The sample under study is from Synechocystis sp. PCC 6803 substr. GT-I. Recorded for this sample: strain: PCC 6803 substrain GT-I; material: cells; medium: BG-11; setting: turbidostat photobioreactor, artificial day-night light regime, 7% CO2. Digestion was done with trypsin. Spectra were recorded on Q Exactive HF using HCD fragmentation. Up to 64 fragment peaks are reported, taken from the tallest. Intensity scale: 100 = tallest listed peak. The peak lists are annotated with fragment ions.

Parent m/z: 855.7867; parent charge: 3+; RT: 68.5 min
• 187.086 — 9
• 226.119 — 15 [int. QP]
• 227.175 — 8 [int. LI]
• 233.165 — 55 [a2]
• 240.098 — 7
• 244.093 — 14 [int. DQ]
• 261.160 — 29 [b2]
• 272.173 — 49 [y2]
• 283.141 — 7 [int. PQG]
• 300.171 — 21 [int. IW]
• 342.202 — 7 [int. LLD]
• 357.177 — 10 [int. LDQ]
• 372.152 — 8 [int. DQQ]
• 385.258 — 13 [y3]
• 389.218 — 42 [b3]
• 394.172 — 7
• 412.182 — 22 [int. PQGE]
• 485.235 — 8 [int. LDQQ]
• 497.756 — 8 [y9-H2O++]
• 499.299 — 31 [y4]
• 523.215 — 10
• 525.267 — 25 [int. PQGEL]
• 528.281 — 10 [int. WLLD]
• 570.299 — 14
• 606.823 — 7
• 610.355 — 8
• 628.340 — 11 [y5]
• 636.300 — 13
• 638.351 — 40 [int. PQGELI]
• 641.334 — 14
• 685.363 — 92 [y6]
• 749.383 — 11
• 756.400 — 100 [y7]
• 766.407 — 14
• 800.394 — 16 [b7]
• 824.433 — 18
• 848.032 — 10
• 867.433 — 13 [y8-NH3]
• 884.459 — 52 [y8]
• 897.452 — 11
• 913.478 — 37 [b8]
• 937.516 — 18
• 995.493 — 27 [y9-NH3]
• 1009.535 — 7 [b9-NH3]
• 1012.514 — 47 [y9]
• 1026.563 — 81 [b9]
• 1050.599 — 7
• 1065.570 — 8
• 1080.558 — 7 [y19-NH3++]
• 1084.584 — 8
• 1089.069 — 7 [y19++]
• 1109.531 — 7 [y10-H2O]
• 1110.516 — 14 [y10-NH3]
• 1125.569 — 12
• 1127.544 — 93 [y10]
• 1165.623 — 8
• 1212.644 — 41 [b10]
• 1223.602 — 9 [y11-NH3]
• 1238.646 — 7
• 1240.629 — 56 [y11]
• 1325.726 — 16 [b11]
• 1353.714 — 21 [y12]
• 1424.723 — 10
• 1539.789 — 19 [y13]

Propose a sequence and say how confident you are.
{"FIQPQGELIWLLDQQAGENLRP": 0.99}

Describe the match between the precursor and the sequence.
From the calculated m/z, 855.7869, an error of -0.2 ppm follows.

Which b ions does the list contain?
b2, b3, b7, b8, b9, b10 and b11.

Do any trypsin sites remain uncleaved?
It has none.

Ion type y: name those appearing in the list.
y2, y3, y4, y5, y6, y7, y8, y9, y10, y11, y12, y13 and y19.